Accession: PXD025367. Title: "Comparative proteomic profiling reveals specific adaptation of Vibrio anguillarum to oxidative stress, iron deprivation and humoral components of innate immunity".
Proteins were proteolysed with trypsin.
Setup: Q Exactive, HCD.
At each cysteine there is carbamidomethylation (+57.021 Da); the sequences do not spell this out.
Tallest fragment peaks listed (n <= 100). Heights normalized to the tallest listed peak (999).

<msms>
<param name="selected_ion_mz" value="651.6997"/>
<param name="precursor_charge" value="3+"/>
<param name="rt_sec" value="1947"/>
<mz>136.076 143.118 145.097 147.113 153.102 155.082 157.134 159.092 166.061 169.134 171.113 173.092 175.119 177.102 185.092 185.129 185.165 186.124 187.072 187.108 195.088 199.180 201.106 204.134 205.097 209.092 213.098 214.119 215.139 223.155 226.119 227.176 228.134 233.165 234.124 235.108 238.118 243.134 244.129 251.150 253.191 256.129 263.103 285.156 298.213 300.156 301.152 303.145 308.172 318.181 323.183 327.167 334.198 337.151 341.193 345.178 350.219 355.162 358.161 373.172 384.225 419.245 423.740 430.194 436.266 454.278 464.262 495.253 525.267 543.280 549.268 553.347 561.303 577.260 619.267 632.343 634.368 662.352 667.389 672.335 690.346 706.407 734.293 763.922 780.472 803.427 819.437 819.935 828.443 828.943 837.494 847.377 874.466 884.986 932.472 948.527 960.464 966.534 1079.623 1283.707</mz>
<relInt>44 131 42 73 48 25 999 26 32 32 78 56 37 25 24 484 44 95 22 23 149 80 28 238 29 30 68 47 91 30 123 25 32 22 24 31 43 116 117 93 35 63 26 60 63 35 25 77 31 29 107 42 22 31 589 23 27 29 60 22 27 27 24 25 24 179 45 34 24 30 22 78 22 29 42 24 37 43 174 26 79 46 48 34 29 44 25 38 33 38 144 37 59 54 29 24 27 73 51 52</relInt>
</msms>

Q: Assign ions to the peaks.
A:
143.118,internal GL-CO
147.113,y(1)
157.134,a(2)
171.113,internal GL
177.102,internal GF-CO
185.129,b(2)
186.124,y(2)-H2O
187.072,internal EG
187.108,y(2)-NH3
195.088,internal HG
199.180,internal LL-CO
204.134,y(2)
205.097,internal GF
214.119,internal NV
215.139,internal LE-CO
223.155,internal IH-CO
227.176,internal LL
228.134,internal LN
243.134,internal LE
244.129,internal DK
251.150,internal IH
285.156,internal GLN
298.213,b(3)
300.156,internal LEG
301.152,internal DKG
308.172,internal IHG
318.181,internal GFL
323.183,y(3)-H2O
334.198,y(6)^2
341.193,y(3)
350.219,internal VIH
355.162,internal EDK-H2O
358.161,internal LED
373.172,internal EDK
384.225,internal GLNV
430.194,internal EDKG
436.266,y(4)-H2O
454.278,y(4)
464.262,internal NVIH
553.347,y(5)
667.389,y(6)
706.407,y(13)^2
763.922,y(14)^2
780.472,y(7)
819.437,y(15)-H2O^2
819.935,y(15)-NH3^2
828.443,y(15)^2
828.943,y(15)^2 iso1
837.494,y(8)
874.466,b(8)
884.986,y(16)^2
948.527,y(9)-H2O
966.534,y(9)
1079.623,y(10)
1283.707,y(12)

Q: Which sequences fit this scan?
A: ALLEDKGFLEGLNVIHGK (confidence 99%)

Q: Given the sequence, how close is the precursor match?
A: The m/z calculates to 651.6983, so the error is +2.1 ppm.